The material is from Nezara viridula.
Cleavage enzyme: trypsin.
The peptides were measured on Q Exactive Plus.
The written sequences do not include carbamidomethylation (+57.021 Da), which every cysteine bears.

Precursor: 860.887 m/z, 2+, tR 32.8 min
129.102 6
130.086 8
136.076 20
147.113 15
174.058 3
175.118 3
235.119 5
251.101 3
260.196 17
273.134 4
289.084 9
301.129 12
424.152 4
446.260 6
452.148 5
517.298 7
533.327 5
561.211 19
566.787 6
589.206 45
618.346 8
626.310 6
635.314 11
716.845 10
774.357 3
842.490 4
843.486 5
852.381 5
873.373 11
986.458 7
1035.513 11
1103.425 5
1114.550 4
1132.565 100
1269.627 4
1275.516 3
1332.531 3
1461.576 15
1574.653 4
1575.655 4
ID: (ac)-MDYHPGSCITAGEIK (confidence 99%)
PTMs: acetylation on the N-terminus | Chemical formula: C73H113N19O25S2 | Explained intensity: 90% | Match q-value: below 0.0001 | Protein: NADP-dependent oxidoreductase domain-containing protein (NEZAVI_LOCUS3192, A0A9P0EC15) | Position in protein: 1-15 | Taxon: Nezara viridula | Observed mass: 1719.759 Da | Residues whose order the peaks leave open: G6-I9
Peak identities: 129.102 (y1-18), 130.086 (y1-17), 136.076 (imm Y), 147.113 (y1), 174.058 (b1), 235.119 (internal-HP), 260.196 (y2), 273.134 (internal-YH-28), 289.084 (b2), 301.129 (internal-YH), 424.152 (a3), 446.260 (y4), 452.148 (b3), 517.298 (y5), 561.211 (a4), 566.787 (y11^2), 589.206 (b4), 618.346 (y6), 626.310 (y12-18^2), 635.314 (y12^2), 716.845 (y13^2), 774.357 (y14^2), 1035.513 (y10), 1103.425 (b9), 1114.550 (y11-18), 1132.565 (y11), 1269.627 (y12), 1275.516 (b11), 1332.531 (b12), 1461.576 (b13), 1574.653 (b14), 1575.655 (b14 iso1)